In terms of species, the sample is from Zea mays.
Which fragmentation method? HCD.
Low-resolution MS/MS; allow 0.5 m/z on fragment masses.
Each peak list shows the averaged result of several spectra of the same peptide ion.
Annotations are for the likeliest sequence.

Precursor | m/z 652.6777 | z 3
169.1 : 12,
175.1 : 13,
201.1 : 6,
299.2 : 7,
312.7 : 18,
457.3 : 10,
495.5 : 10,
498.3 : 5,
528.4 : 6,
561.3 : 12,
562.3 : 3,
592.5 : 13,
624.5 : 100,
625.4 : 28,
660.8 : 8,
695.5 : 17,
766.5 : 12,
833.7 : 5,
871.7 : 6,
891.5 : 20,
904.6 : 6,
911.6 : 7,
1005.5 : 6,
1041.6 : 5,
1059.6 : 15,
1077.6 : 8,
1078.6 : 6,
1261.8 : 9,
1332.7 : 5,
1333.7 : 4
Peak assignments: 175.1 (y1), 624.5 (y6), 312.7 (y6(2+)), 695.5 (y7), 766.5 (y8), 1077.6 (b10), 1261.8 (b12), 1332.7 (b13), 891.5 (b18(2+)), 169.1 (b2-H2O), 1059.6 (b10-H2O), 625.4 (y6+i), 1078.6 (b10+i), 1333.7 (b13+i)
Sequence: VSLTYTHSTSLAAPAPPSR (90%)
PTMs: none
Elemental formula: C86H138N24O28
Calculated mass: 1955.0112 Da
Backbone bonds with an ion: 5 of 18
Residues whose order the peaks leave open: V1-S10, P14-S18